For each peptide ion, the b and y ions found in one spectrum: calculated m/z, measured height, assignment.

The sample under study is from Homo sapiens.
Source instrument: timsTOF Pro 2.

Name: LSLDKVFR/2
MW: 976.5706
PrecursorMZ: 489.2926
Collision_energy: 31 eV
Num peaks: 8
314.207 9 b(3)
322.187 9 y(2)
421.256 29 y(3)
549.351 78 y(4)
557.329 7 b(5)
664.378 100 y(5)
777.462 13 y(6)
864.494 30 y(7)

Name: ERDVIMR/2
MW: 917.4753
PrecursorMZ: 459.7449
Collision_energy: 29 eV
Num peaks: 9
286.151 78 b(2)
306.159 29 y(2)
401.178 100 b(3)
419.243 43 y(3)
500.246 35 b(4)
518.312 38 y(4)
613.330 44 b(5)
633.339 58 y(5)
744.371 14 b(6)

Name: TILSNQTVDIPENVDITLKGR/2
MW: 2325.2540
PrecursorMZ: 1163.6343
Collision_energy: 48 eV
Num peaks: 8
529.298 25 b(5)
657.357 20 b(6)
687.451 100 y(6)
758.404 24 b(7)
1015.589 49 y(9)
1085.584 22 b(10)
1241.685 20 y(11)
1354.769 41 y(12)

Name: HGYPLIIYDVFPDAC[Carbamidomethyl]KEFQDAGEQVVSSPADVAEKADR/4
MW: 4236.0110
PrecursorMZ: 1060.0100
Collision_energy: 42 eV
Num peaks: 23
341.190 33 b(6)(2+)
358.151 74 b(3)
361.183 51 y(3)
394.717 100 y(7)(2+)
489.278 24 y(4)
536.275 35 y(10)(2+)
568.288 10 b(5)
579.791 65 y(11)(2+)
586.311 39 b(10)(2+)
623.307 26 y(12)(2+)
659.845 40 b(11)(2+)
722.376 58 y(14)(2+)
786.405 44 y(15)(2+)
1071.543 24 y(10)
1072.546 31 b(9)
1147.551 34 b(19)(2+)
1158.575 55 y(11)
1171.615 66 b(10)
1245.607 31 y(12)
1318.616 10 y(24)(2+)
1344.675 14 y(13)
1397.645 65 b(24)(2+)
1583.745 10 b(28)(2+)

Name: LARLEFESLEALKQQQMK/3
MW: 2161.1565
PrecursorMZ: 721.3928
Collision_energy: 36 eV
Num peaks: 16
406.212 95 y(3)
452.258 79 y(7)(2+)
552.298 55 y(9)(2+)
662.329 83 y(5)
730.425 26 b(6)
790.424 45 y(6)
859.467 93 b(7)
903.508 100 y(7)
943.013 71 b(16)(2+)
974.545 79 y(8)
1059.583 36 b(9)
1188.626 17 b(10)
1216.672 47 y(10)
1259.663 50 b(11)
1303.704 41 y(11)
1500.842 53 b(13)